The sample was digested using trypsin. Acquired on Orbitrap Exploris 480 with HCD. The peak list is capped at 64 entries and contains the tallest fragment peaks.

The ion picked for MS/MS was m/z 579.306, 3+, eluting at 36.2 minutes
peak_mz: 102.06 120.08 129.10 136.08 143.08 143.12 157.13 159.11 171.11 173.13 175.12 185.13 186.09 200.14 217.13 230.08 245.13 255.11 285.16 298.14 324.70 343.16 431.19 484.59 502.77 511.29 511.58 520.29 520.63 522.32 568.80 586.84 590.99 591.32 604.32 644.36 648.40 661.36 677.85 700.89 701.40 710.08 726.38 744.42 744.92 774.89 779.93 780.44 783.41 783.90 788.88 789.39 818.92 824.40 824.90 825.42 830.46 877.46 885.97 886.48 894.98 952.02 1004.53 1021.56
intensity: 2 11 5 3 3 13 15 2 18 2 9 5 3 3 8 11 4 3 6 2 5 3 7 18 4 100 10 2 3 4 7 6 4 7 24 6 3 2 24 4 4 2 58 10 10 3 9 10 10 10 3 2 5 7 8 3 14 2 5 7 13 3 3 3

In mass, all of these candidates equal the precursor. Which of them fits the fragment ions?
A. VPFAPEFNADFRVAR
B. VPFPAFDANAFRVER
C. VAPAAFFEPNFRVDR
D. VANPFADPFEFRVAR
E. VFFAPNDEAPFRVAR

VANPFADPFEFRVAR, labeled D. Ion matches (b and y): 4 for A, 2 for B, 4 for C, 13 for D and 4 for E.

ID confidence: secure, 99%
Assigned peaks:
m/z 175.12: y1+ +R
m/z 648.40: y5+
m/z 324.70: y5++
m/z 1021.56: y8+ +PFE
m/z 511.29: y8++
m/z 568.80: y9++ +D
m/z 604.32: y10++ +A
m/z 677.85: y11++ +F
m/z 726.38: y12++ +P
m/z 484.59: y12+++
m/z 783.41: y13++ +N
m/z 818.92: y14++ +A
m/z 171.11: b2+ +VA
m/z 285.16: b3+ +N
m/z 1004.53: y8-NH3+
m/z 502.77: y8-NH3++
m/z 774.89: y13-NH3++
m/z 143.12: a2+
m/z 186.09: internal AN
m/z 217.13: internal PF-CO
m/z 245.13: internal PF
m/z 431.19: internal PFAD
m/z 102.06: Imm-E
m/z 120.08: Imm-F